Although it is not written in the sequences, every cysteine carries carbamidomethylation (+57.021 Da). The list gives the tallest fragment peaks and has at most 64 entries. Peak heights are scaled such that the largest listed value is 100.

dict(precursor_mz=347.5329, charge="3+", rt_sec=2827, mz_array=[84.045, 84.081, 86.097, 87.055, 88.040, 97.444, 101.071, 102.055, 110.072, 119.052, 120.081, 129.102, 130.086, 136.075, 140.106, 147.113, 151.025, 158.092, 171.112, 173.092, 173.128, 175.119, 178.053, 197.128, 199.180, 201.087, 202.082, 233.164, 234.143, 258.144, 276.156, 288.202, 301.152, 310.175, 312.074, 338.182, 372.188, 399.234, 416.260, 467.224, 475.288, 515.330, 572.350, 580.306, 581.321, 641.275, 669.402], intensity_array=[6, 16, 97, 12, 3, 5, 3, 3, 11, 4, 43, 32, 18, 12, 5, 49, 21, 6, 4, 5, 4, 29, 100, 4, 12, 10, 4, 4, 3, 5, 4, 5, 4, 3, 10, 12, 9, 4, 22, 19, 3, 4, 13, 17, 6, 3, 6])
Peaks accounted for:
| m/z | ion |
|---|---|
| 175.119 | y1 +R |
| 288.202 | y2 +I |
| 416.260 | y3 +Q |
| 515.330 | y4 +V |
| 572.350 | y5 +G |
| 669.402 | y6 +P |
| 301.152 | b3 +VSN |
| 372.188 | b4 +A |
| 158.092 | y1-NH3 |
| 399.234 | y3-NH3 |
| 84.045 | Imm-Q-NH3 |
| 86.097 | Imm-L/I |
| 87.055 | Imm-N |
| 101.071 | Imm-Q |
Plausible peptides:
* VSNAPGVQIR: 99%
Formula: C44H77N15O14
Calculated monoisotopic mass: 1039.5774 Da
Mass error: -0.5 ppm
Explained intensity: 33%
Bonds covered: 7 of 9
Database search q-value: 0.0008
Observed mass: 1039.577 Da
Residues whose order the peaks leave open: V1-N3

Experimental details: Protease used: trypsin. The instrument was Q Exactive Plus.